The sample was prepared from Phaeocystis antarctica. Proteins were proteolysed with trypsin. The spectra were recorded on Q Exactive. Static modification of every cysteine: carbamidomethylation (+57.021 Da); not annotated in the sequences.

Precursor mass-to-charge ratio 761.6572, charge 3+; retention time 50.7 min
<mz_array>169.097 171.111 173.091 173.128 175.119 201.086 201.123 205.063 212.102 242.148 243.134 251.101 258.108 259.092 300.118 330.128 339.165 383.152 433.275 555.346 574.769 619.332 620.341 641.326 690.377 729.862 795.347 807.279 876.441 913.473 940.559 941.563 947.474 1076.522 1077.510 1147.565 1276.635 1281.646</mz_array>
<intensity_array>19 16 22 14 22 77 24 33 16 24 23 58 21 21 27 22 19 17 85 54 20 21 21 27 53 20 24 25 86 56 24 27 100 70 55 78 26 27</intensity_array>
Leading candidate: M(ox)GTDDAAEEAEAEADAAADGTKK, probability 90%
Formula: C89H143N25O43S
Calculated mass: 2281.9492 Da
Protein match: Uncharacterized protein (PANT1444_LOCUS8815, A0A7S0EL18)
Location: 434-456
Organism: Phaeocystis antarctica
Neutral mass: 2281.950 Da
Residues whose order the peaks leave open: M1-G2, T3-E8, E9-E11, D15-A16, A18-D19, G20-K23
Assigned peaks:
173.091 int. AE-CO
201.086 int. AE
205.063 b2
258.108 int. DAA
259.092 int. EE
330.128 int. AEE
433.275 y4
619.332 y6
690.377 y7
807.279 b8
876.441 y9
947.474 y10
1076.522 y11
1147.565 y12